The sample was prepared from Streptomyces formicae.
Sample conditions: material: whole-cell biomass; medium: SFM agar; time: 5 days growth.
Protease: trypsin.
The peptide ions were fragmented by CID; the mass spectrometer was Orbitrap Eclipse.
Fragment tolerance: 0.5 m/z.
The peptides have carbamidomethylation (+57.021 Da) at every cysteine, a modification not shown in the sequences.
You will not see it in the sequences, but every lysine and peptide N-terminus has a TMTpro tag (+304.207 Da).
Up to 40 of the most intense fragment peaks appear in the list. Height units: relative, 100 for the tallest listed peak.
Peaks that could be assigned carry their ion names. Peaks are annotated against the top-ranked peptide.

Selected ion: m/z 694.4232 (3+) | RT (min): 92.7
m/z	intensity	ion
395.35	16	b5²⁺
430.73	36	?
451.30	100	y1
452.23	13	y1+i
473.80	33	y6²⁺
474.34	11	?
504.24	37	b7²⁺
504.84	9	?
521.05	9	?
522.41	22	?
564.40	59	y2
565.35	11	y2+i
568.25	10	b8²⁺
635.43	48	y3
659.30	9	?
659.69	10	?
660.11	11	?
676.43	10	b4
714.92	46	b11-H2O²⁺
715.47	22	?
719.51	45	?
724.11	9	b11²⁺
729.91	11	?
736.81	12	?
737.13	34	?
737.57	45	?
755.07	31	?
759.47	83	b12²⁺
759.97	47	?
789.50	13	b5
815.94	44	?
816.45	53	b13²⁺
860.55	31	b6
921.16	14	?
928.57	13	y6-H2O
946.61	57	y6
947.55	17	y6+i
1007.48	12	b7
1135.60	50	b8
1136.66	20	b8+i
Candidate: SGNLLAFQPTLALK (99%)
Chemical formula: C84[13C]14H163N19[15N]4O25 | Calculated mass: 2080.2542 Da | Mass error: -3.1 ppm | Explained intensity: 64% | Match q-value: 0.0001 | Protein match: Ser/Arg-related nuclear matrix protein (KY5_5523c, A0A291QFR1) | Taxon: Streptomyces formicae | Precursor neutral mass: 2080.248 Da